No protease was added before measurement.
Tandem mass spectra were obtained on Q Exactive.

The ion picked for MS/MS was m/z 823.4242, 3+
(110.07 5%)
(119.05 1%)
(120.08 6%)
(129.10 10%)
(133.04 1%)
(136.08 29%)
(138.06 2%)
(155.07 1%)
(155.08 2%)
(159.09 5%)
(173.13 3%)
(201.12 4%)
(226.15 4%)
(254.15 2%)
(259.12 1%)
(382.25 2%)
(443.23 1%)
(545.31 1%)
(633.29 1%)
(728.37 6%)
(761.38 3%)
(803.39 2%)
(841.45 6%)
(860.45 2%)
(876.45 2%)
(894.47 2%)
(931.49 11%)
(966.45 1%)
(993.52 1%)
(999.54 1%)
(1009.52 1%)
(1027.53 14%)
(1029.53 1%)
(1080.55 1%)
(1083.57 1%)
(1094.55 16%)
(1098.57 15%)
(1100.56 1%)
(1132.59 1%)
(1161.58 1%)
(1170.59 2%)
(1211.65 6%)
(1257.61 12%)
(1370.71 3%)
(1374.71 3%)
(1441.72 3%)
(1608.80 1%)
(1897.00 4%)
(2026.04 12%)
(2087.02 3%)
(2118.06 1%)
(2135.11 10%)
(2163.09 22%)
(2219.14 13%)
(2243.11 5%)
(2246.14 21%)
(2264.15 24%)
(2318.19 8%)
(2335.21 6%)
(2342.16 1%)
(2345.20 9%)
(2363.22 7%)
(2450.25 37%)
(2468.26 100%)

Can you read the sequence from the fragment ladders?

Precursor at m/z 823.4242 and 3+, hence neutral mass 2467.251 Da.

Beginning at water plus a proton (19.018), read the y ions from the C-terminus:
y? 443.23: +424.21 = residues left unassigned
y? 728.37: +285.14 = possibly E + R, or V + W (order not shown)
y? 841.45: +113.08 = L/I
y? 1027.53: +186.08 = W
y? 1098.57: +71.04 = A
y? 1211.65: +113.08 = L/I
y? 1374.71: +163.06 = Y
y? 1608.80: +234.09 = possibly A + Y, or F + S (order not shown)
y? 2087.02: +478.22 = residues left unassigned
y? 2243.11: +156.09 = possibly R, or G + V (order not shown)
Gap between the last y ion and the whole peptide (MH+): 225.15 = possibly K + P (order not shown)

The b-ion series, read from the N-terminus, with a start of 1.007 (one proton):
b2 226.15: +225.14 = possibly K + P (order not shown)
b? 382.25: +156.10 = possibly R, or G + V (order not shown)
b? 545.31: +163.06 = Y
b? 761.38: +216.07 = possibly D + T, or E + S (order not shown)
b? 860.45: +99.07 = V
b? 931.49: +71.04 = A
b? 1094.55: +163.06 = Y
b? 1257.61: +163.06 = Y
b? 1370.71: +113.10 = L/I
b? 1897.00: +526.29 = residues left unassigned
b? 2026.04: +129.04 = E
b? 2163.09: +137.05 = H
b? 2264.15: +101.06 = T
b? 2363.22: +99.07 = V
From the last b ion to the whole peptide (MH+ - H2O): 87.03 = S

Across the two ladders, b 1897.00 to the complement of y 728.37: 156.10 = R

So far the sequence reads [225.14][156.10]Y[216.07]VAYYLAWLREHTVS, with masses in place of the unread parts. L = Leu or Ile.

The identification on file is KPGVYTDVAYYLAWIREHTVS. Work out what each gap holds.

The gap of 225.14 is KP, calculated 225.148.
The gap of 156.10 is GV, calculated 156.090.
The gap of 216.07 is TD, calculated 216.075.
The peptide's calculated mass is 2467.254 Da.

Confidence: 99%
Fragment matches:
* 110.07 = imm(H)
* 136.08 = imm(Y)
* 155.08 = PG internal
* 159.09 = imm(W)
* 173.13 = TV-28 internal
* 201.12 = TV internal
* 226.15 = b2
* 254.15 = PGV internal
* 382.25 = b4
* 443.23 = y4
* 545.31 = b5
* 633.29 = PGVYTD internal
* 728.37 = y6
* 761.38 = b7
* 841.45 = y7
* 860.45 = b8
* 931.49 = b9
* 1009.52 = y8-18
* 1027.53 = y8
* 1080.55 = y9-18
* 1094.55 = b10
* 1098.57 = y9
* 1132.59 = b19^2
* 1161.58 = y20-18^2
* 1170.59 = y20^2
* 1211.65 = y10
* 1257.61 = b11
* 1370.71 = b12
* 1374.71 = y11
* 1441.72 = b13
* 1608.80 = y13
* 1897.00 = b16
* 2026.04 = b17
* 2087.02 = y17
* 2135.11 = a18
* 2163.09 = b18
* 2243.11 = y19
* 2246.14 = b19-18
* 2264.15 = b19
* 2335.21 = a20
* 2345.20 = b20-18
* 2363.22 = b20
* 2468.26 = prec